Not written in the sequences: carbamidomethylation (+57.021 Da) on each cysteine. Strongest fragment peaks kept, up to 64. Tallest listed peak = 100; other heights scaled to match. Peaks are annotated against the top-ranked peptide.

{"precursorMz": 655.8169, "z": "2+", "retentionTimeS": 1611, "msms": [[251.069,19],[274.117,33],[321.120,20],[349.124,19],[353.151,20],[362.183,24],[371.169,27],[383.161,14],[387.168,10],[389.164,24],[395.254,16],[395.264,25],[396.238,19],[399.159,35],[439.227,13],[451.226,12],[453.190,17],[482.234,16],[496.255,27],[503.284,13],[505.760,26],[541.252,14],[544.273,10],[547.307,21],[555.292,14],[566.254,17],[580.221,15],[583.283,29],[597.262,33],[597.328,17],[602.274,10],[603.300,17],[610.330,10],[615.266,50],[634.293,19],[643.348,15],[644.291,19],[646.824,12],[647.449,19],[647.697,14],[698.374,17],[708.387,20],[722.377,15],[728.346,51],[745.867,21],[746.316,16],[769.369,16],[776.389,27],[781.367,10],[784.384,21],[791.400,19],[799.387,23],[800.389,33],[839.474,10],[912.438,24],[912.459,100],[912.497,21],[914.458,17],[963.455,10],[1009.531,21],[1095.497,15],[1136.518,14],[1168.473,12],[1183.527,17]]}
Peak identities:
615.266	y(5)
728.346	y(6) +L
799.387	y(7) +A
912.497	y(8) +I
1009.531	y(9) +P
399.159	b(4)
583.283	b(6) +IA
597.262	y(5)-H2O
781.367	y(7)-H2O
496.255	y(9)-H2O++
274.117	a(3)
371.169	a(4)
646.824	parent-H2O++
395.264	int(PIAL)
451.226	int(ALEH)
Peptide call: GD(-h2o)FPIALEHDSK
Reliability: 40%
Measured neutral mass: 1309.619 Da

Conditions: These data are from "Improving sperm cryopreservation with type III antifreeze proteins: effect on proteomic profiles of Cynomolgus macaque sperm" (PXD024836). Sample conditions: organism: Macaca fascicularis; material: sperm. Proteolytic enzyme: trypsin. These spectra were measured on timsTOF Pro.